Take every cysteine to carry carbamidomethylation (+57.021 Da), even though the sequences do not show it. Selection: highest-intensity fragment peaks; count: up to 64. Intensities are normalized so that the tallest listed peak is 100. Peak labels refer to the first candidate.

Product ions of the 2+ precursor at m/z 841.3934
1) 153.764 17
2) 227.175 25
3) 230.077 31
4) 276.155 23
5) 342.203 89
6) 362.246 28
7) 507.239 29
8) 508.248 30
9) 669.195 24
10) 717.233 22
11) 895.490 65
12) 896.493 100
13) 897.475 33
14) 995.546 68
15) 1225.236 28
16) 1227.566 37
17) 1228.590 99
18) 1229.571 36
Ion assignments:
276.155	y2
895.490	y7
230.077	b2
Proposed peptides:
1) NDDDDLVYTELIEK | 0.60
Neutral mass: 1680.772 Da

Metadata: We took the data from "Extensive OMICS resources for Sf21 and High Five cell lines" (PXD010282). Organisms in this study: Spodoptera frugiperda and Trichoplusia ni. Recorded for this sample: strain: High Five; material: cells; extract: tryptic peptides, high pH reversed-phase prefractionated; method: MaxQuant Andromeda peak list, HCD FTMS. Proteins were cut into peptides with trypsin. Peaks come from MaxQuant's processed lists, in which most multiply charged fragments are given as 1+.